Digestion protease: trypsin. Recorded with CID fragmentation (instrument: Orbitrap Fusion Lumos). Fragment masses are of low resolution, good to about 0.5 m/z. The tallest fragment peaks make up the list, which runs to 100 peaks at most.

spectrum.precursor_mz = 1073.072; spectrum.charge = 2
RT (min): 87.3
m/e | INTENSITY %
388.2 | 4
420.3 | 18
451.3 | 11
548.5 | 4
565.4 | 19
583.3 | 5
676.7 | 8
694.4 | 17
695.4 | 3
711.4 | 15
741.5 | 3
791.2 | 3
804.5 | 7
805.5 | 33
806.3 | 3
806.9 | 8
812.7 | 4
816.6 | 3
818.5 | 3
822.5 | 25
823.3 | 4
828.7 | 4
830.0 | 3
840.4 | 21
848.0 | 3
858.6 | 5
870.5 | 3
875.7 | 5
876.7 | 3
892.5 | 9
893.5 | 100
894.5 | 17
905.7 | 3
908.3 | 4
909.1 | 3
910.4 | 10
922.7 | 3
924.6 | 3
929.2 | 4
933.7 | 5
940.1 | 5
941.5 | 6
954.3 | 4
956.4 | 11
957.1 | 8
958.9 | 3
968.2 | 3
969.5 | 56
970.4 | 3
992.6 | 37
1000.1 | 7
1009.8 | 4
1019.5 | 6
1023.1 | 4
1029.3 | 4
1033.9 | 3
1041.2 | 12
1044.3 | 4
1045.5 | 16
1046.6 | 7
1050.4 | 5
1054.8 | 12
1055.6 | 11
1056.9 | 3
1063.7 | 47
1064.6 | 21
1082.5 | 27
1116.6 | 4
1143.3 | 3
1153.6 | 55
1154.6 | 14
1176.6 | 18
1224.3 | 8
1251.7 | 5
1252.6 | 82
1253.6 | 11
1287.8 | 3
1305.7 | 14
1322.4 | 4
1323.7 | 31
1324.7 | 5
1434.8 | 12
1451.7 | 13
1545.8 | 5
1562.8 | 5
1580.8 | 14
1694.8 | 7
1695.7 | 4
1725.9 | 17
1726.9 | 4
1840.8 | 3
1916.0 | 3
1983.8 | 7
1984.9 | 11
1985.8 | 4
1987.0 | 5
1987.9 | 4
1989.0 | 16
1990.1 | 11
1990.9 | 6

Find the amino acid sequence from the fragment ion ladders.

A precursor at m/z 1073.072 with charge 2+ means a neutral mass of 2144.129 Da.

y-ion series, C-terminus onward, starting at 19.018 (water plus a proton):
y1 451.3: +432.3 = K(+304.21)
y2 565.4: +114.1 = N
y3 694.4: +129.0 = E
y4 822.5: +128.1 = Q
y5 893.5: +71.0 = A
y6 992.6: +99.1 = V
y7 1063.7: +71.1 = A
y8 1176.6: +112.9 = L/I
y9 1305.7: +129.1 = E
y10 1434.8: +129.1 = E
y12 1725.9: +291.1 = a gap consistent with C(+57.02) + M, or Q + Y
Remainder from the last y ion to MH+: 419.2 = D with the terminal +304.21

Reading from the N-terminal end, the b series starts at a proton (1.007):
b1 420.3: +419.3 = D with the terminal +304.21
b2 583.3: +163.0 = Y
b3 711.4: +128.1 = Q
b4 840.4: +129.0 = E
b5 969.5: +129.1 = E
b6 1082.5: +113.0 = L/I
b7 1153.6: +71.1 = A
b8 1252.6: +99.0 = V
b9 1323.7: +71.1 = A
b10 1451.7: +128.0 = Q
b11 1580.8: +129.1 = E
b12 1694.8: +114.0 = N
From the end of the b ladder to the whole peptide (MH+, less water): 432.3 = K(+304.21)

The matched peptide is (tmtpro)-DYQEEIAVAQENK(tmtpro), calculated mass 2144.125 Da. The ladders do not distinguish L from I.

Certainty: very strong
Ions assigned: b1 = 420.3, y1 = 451.3, y2 = 565.4, b2 = 583.3, y3 = 694.4, y3 isotope = 695.4, b3 = 711.4, y4-H2O = 804.5, y4-NH3 = 805.5, y4-NH3 isotope = 806.3, y4 = 822.5, b4 = 840.4, y5 = 893.5, y5 isotope = 894.5, a5 = 941.5, b5 = 969.5, b5 isotope = 970.4, y6 = 992.6, y7-H2O = 1045.5, y7 = 1063.7, y7 isotope = 1064.6, b6 = 1082.5, b7 = 1153.6, b7 isotope = 1154.6, y8 = 1176.6, b8 = 1252.6, b8 isotope = 1253.6, y9-H2O = 1287.8, y9 = 1305.7, b9 = 1323.7, b9 isotope = 1324.7, y10 = 1434.8, b10 = 1451.7, y11-NH3 = 1545.8, b11 = 1580.8, b12 = 1694.8, b12 isotope = 1695.7, y12 = 1725.9, y12 isotope = 1726.9